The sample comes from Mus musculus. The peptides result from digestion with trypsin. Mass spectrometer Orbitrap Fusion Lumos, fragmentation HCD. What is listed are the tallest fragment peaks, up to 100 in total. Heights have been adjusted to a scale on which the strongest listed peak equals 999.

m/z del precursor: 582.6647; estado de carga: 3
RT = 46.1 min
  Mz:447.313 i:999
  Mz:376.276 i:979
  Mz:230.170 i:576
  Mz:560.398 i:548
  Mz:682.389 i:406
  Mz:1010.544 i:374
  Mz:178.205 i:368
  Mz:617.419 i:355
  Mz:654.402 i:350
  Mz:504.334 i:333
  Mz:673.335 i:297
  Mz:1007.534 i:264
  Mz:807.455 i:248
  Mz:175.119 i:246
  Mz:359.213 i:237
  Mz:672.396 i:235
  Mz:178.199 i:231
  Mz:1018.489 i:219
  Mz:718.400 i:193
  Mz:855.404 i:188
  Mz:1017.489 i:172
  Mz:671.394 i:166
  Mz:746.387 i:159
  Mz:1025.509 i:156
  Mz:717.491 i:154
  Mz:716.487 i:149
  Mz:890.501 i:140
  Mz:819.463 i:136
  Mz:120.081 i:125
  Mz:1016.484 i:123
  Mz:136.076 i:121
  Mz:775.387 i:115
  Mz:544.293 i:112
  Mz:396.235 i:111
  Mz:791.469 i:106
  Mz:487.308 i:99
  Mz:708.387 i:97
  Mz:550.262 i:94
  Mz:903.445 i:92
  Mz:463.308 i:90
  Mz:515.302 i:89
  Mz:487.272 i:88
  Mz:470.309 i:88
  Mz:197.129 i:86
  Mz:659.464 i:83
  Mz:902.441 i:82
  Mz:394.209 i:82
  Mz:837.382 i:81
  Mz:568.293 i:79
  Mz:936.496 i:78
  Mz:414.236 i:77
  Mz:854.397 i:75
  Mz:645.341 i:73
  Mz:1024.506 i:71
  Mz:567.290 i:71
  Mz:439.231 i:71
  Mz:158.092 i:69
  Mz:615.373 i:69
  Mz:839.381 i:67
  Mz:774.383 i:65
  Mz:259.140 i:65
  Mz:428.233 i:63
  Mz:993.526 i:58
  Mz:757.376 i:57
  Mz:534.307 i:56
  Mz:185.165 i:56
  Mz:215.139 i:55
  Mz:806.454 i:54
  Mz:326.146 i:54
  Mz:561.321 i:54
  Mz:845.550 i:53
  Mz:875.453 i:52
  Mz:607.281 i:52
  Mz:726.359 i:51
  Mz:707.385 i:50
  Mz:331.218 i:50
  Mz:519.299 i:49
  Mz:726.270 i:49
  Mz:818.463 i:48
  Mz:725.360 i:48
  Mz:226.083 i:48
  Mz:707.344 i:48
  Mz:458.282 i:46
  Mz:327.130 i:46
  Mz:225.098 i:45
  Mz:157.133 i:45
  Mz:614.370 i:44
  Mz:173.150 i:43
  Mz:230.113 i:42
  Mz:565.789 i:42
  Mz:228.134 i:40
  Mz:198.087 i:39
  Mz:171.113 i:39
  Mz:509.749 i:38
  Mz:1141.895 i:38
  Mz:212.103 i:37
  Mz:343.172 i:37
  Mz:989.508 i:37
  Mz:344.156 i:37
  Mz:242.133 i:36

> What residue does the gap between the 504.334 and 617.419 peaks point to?
Between the peaks lies a gap of 113.085, matching leucine or isoleucine (L/I), for which the residue mass is 113.084.

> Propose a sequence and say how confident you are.
(+229.16)-EQGETQNILQK(+229.16)
Confidence in the match: 0.99

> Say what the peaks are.
y1 at 376.276, intact tag at 230.170, y3 at 617.419, y2 at 504.334, b4 at 673.335, b1 at 359.213, a5 at 746.387, b7 at 1016.484, b3 at 544.293, y2-NH3 at 487.308, b6 M+1 at 903.445, b2 at 487.272, b6 at 902.441, a4 at 645.341, b5 at 774.383, internal-TQN-H2O at 326.146, a1 at 331.218, internal-TQN at 344.156

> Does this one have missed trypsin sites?
None were missed.

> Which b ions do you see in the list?
b1, b2, b3, b4, b5, b6 and b7.